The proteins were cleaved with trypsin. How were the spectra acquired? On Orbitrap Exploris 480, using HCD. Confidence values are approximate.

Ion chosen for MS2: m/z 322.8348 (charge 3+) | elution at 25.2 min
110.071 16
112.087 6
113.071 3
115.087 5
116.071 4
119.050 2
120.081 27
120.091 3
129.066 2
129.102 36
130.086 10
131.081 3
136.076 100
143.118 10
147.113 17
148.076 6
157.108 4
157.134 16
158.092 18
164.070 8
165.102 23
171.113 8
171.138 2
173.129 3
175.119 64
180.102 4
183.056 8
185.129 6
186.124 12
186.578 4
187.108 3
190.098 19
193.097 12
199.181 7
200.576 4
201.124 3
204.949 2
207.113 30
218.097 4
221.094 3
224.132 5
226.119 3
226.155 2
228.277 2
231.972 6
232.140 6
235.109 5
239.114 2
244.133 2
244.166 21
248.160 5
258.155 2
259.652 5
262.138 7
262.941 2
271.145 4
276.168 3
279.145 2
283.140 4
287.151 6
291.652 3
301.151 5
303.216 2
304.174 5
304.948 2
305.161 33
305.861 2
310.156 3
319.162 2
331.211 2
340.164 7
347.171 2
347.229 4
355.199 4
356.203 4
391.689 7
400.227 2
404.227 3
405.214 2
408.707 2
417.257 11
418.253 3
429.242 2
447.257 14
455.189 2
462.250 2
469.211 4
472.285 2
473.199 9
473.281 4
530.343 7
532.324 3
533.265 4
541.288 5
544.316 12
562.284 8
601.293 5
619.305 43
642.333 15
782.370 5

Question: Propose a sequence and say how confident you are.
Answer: LAYGDGKDK, 98%

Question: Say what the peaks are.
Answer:
129.102 y1-H2O
130.086 y1-NH3
136.076 immonium Y
147.113 y1
157.134 a2
185.129 b2
187.108 y3-NH3++
224.132 y4++
244.133 y2-H2O
262.138 y2
301.151 y6-H2O++
310.156 y6++
391.689 y7++
405.214 b4
429.242 y4-H2O
447.257 y4
562.284 y5
601.293 y6-H2O
619.305 y6
782.370 y7

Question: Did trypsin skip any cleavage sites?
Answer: 1, on the C-terminal side of K7.

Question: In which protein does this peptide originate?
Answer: 30K protein 3 (H9B436), residues 130 to 138 (shared; other genes: 1).

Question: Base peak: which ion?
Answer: m/z 136.076, ion immonium Y, the immonium ion of tyrosine.